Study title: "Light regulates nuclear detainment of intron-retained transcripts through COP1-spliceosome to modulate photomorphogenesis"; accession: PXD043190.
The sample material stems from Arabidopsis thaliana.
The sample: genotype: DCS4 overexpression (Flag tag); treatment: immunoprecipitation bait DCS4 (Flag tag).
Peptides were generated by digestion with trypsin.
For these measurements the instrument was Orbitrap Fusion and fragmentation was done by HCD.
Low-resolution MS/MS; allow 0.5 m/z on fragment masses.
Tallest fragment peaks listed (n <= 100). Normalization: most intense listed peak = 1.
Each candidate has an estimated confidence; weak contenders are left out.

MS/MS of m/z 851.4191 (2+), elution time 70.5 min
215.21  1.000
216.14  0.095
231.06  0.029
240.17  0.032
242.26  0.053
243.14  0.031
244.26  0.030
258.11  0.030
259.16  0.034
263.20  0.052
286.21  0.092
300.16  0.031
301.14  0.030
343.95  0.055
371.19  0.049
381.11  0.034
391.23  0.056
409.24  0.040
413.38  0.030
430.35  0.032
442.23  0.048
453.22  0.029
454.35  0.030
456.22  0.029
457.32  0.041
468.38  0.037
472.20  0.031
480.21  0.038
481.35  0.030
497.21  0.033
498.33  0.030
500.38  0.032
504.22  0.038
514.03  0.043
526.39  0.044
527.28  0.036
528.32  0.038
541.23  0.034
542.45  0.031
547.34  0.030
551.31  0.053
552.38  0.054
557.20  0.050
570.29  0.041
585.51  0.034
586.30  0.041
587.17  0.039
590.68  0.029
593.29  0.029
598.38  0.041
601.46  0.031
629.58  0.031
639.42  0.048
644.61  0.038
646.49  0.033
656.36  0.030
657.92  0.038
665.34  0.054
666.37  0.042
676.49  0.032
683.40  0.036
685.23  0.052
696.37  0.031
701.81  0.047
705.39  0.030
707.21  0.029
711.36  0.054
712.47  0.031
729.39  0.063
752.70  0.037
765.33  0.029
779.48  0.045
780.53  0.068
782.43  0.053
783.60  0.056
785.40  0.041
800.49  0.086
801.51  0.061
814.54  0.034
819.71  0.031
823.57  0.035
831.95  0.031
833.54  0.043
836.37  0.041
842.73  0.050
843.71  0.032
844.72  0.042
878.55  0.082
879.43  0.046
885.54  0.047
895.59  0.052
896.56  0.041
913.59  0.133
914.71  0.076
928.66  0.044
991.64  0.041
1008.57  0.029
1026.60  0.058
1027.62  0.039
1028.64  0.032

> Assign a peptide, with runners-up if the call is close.
ALGEAQDDILQFDAPV [almost certain]

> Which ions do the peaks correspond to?
215.21: y2 | 242.26: b3 | 286.21: y3 | 371.19: b4 | 442.23: b5 | 552.38: b6-H2O | 570.29: b6 | 676.49: y6 | 782.43: b8-H2O | 800.49: b8 | 913.59: b9 | 914.71: b9 M+1 | 1008.57: b10-H2O | 1026.60: b10 | 1027.62: b10 M+1